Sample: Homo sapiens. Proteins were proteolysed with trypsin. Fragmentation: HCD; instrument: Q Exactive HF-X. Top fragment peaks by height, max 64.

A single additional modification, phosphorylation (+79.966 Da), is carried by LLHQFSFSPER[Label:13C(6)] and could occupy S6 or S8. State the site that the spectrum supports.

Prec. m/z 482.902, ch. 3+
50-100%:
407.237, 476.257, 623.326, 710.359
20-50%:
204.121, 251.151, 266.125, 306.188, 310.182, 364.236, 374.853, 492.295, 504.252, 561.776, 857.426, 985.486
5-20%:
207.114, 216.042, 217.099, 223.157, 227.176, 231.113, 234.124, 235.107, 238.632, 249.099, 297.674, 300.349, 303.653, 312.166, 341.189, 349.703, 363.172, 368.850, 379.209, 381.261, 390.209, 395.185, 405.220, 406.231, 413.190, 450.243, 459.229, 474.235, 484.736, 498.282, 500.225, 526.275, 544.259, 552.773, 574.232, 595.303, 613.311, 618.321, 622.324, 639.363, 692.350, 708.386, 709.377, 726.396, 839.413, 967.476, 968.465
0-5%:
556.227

The modification is placed on S8, which gives LLHQFSFS[Phospho]PER[Label:13C(6)]. With the modification on S8 there is a fit to y4 at 574.232 and b6 at 726.396; with it on S6 there is not.

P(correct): 0.99
Assigned peaks: 310.182 = y2 +ER[Label:13C(6)]; 407.237 = y3 +P; 204.121 = y3++; 574.232 = y4 +S[Phospho]; 227.176 = b2 +LL; 364.236 = b3 +H; 492.295 = b4 +Q; 639.363 = b5 +F; 726.396 = b6 +S; 390.209 = y3-NH3; 476.257 = y4-H3PO4; 556.227 = y4-H2O; 238.632 = y4-H3PO4++; 623.326 = y5-H3PO4; 312.166 = y5-H3PO4++; 710.359 = y6-H3PO4; 857.426 = y7-H3PO4; 985.486 = y8-H3PO4; 561.776 = y9-H3PO4++; 618.321 = y10-H3PO4++; 708.386 = b6-H2O; 450.243 = precursor-H3PO4+++; 207.114 = int FS-CO; 217.099 = int FS-H2O; 223.157 = int LH-CO; 235.107 = int FS; 251.151 = int LH; 266.125 = int HQ; 379.209 = int LHQ; 500.225 = int HQFS; 526.275 = int LHQF